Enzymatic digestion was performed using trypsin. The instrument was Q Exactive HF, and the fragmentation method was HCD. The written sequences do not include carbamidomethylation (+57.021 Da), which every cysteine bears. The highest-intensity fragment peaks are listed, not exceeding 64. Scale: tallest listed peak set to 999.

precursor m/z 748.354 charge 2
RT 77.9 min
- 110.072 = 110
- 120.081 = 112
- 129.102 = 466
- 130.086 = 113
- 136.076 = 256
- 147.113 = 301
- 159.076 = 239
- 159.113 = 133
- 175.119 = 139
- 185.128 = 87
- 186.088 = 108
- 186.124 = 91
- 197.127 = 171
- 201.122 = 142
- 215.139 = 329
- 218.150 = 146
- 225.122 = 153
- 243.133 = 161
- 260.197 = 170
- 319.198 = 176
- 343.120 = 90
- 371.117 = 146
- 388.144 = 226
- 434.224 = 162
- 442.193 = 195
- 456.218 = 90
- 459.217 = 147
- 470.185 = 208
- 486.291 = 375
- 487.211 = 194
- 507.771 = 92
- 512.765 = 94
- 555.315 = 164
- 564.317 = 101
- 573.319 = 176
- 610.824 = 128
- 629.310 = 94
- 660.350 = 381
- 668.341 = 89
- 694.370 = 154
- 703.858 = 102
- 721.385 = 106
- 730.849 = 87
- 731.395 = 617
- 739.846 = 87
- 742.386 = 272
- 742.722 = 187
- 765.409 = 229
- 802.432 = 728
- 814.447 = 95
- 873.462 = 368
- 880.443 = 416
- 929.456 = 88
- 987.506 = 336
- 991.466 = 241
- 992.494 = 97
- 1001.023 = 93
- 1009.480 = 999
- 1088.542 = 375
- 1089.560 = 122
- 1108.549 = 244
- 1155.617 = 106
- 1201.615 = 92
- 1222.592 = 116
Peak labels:
- y1, 147.113
- y2, 218.150
- y3, 319.198
- y4, 434.224
- y6, 694.370
- y7, 765.409
- y8, 880.443
- y9, 1009.480
- y10, 1108.549
- y11, 1222.592
- b2, 159.076
- b4, 388.144
- b5, 487.211
- y1-H2O, 129.102
- y1-NH3, 130.086
- y2-NH3, 201.122
- y9-H2O, 991.466
- b4-NH3, 371.117
- b5-NH3, 470.185
- a5, 459.217
- imm. F, 120.081
Interpretation: TGDNVEDAFLDTAK
Certainty: secure
Formula: C63H98N16O26
Monoisotopic mass: 1494.6838 Da
Share of listed intensity explained: 39%
Observed mass: 1494.693 Da
Order not fixed by the main ion series: T1-G2, F9-L10
Another precursor seems to contribute: ELEKEGKDILTNAAASSPELK, 3+, precursor 748.40. Ions: b2 243.133, y2 260.197, y4 486.291, y5 573.319, b5 629.310, y6 660.350, y7 731.395, y8 802.432, y9 873.462, b8 929.456, y10 987.506, b10 1155.617